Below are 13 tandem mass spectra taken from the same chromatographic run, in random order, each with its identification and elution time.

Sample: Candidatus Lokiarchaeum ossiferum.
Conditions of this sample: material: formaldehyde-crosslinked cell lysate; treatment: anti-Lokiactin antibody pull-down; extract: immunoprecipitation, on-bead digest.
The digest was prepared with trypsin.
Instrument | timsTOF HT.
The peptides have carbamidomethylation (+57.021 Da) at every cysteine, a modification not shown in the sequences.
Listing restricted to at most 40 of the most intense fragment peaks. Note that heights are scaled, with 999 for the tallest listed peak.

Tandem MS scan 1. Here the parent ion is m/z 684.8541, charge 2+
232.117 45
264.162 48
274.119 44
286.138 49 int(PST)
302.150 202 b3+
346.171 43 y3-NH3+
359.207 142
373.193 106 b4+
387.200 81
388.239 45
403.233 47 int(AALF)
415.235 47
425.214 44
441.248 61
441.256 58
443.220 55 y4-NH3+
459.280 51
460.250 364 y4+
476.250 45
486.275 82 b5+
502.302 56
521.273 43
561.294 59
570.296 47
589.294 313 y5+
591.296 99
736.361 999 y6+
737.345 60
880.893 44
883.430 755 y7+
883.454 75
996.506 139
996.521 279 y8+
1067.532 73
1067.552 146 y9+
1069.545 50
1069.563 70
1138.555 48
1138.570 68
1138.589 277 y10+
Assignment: VMAALFFEPSTR [99%]
RT (min): 53.2

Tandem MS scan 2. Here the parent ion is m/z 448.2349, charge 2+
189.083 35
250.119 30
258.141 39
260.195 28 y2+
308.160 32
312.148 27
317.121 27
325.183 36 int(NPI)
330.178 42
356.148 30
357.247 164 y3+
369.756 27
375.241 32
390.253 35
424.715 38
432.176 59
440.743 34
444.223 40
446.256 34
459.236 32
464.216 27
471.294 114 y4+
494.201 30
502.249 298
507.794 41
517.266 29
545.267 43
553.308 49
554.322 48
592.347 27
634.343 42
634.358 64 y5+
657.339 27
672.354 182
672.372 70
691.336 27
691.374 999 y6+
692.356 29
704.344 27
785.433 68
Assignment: GFGYNPIK [99%]
RT (min): 33.9

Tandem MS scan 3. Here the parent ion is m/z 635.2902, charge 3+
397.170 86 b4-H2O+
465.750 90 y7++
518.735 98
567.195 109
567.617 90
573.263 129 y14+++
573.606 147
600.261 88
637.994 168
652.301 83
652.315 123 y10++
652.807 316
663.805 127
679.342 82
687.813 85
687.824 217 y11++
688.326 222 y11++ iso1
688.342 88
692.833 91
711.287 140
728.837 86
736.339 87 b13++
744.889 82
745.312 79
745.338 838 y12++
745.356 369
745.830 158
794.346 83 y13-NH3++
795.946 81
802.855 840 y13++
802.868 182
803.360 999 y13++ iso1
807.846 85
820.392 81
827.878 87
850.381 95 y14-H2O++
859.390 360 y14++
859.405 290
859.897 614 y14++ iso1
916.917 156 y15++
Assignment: ADLDDADEEVERLEER [99%]
RT (min): 41.8

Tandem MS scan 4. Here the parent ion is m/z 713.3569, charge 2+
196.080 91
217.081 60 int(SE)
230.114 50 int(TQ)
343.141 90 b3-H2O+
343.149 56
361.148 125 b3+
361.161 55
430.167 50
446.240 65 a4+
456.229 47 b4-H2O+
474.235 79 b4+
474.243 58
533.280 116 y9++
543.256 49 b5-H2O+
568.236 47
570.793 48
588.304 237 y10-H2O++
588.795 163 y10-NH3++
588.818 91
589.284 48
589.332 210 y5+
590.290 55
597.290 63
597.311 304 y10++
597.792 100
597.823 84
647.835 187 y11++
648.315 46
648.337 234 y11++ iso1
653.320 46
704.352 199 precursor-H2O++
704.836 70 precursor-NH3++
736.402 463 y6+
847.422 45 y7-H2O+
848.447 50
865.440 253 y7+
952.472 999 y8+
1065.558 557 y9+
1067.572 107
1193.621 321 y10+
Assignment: MTQLSEFGEQKK [99%]
RT (min): 28.4

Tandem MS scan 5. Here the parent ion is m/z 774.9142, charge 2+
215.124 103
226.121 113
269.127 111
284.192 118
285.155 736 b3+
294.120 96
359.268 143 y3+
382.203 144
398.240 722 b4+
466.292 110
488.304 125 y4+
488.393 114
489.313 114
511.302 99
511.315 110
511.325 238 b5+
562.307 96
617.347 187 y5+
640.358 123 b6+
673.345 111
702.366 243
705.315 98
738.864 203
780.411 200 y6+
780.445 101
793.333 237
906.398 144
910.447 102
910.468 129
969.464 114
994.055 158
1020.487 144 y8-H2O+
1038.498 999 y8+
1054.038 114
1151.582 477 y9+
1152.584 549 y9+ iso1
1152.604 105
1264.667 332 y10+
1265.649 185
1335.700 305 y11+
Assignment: NVALIEEYEEIVK [99%]
RT (min): 56.8

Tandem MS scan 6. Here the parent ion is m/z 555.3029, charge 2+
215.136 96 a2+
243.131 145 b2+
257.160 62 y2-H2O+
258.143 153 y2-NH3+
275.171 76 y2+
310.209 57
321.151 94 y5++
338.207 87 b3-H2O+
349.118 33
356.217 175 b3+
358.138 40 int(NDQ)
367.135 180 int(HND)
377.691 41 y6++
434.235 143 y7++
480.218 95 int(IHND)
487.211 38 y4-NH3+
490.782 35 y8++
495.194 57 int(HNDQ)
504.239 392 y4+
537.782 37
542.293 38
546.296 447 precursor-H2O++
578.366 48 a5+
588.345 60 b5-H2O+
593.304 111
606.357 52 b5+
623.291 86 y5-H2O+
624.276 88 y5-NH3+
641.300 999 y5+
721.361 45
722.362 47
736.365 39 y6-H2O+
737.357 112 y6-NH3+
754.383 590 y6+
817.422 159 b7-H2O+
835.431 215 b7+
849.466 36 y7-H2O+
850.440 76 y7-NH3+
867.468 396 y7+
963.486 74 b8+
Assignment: ELLIHNDQK [99%]
RT (min): 23.0

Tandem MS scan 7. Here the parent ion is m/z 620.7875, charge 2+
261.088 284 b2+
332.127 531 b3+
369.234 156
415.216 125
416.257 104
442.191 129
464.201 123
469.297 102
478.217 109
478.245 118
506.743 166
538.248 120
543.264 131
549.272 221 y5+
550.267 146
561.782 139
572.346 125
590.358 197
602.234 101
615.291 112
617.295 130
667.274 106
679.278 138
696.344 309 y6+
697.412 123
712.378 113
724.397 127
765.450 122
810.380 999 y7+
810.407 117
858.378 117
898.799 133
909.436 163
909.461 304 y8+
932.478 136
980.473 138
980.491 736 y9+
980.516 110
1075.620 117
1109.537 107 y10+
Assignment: MEAVNFAEMAK [99%]
RT (min): 42.4

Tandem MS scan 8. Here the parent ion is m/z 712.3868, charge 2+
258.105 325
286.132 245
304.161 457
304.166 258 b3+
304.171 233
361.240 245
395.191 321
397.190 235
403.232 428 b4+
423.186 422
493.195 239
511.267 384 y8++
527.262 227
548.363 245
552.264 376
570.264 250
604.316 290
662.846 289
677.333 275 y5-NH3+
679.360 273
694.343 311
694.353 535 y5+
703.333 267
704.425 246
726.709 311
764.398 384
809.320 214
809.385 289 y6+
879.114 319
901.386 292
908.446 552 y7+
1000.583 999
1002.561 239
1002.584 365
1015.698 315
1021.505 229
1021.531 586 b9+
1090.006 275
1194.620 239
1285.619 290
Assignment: GVFVIVDQYIDR [99%]
RT (min): 56.7

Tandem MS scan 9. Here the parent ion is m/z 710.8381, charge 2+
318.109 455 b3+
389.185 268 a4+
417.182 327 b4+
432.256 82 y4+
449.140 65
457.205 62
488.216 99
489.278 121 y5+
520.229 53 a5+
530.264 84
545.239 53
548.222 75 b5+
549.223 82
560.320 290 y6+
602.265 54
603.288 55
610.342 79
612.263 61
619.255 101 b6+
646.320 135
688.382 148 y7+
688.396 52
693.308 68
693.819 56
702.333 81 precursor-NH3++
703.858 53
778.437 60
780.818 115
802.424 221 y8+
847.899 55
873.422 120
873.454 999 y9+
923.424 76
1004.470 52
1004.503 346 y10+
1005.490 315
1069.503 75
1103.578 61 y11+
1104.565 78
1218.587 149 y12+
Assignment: MADVMANQAGASVR [99%]
RT (min): 29.8

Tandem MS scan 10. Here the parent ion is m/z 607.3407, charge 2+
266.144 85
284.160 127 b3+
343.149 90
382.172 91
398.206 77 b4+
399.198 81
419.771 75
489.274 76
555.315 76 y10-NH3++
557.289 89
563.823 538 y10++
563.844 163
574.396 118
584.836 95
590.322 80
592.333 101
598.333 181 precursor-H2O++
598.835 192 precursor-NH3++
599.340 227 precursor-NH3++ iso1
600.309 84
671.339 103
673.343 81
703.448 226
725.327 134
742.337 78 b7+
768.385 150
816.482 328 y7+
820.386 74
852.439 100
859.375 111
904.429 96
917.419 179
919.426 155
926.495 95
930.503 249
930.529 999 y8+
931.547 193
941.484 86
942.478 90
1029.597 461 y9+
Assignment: SPVNNETLVLK [99%]
RT (min): 34.5

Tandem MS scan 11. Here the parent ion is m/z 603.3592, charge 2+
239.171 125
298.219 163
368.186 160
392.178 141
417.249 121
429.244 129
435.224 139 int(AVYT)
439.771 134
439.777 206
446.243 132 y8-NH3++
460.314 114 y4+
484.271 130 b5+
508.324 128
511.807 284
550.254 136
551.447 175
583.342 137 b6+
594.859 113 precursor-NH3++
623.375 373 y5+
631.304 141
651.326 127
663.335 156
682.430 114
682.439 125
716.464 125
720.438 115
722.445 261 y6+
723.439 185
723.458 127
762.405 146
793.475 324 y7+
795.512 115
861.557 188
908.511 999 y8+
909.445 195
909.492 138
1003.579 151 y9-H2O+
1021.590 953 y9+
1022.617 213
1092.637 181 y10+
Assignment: LALDAVYTVLK [99%]
RT (min): 55.8

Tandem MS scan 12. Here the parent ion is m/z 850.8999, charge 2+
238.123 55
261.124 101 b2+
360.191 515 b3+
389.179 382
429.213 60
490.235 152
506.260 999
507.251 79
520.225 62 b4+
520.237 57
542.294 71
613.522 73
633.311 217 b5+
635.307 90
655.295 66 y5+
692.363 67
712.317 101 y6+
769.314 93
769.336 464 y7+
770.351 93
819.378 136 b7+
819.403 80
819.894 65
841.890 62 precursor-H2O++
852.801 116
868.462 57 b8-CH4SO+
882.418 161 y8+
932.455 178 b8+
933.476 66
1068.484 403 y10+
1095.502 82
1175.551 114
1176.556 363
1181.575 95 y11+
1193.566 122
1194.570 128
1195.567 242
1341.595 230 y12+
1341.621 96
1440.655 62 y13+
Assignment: M(ox)LVCLGEIGGTDEYK [99%]
RT (min): 45.0

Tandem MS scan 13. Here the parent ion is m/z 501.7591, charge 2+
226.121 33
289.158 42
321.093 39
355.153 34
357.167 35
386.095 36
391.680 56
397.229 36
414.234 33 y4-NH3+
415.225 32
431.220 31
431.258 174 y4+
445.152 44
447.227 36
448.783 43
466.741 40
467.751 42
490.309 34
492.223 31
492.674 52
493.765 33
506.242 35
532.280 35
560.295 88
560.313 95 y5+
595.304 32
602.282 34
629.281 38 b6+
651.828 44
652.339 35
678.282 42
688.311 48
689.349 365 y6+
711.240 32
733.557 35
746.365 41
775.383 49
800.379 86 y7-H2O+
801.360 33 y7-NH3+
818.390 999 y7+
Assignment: AIEEEGLNK [99%]
RT (min): 21.6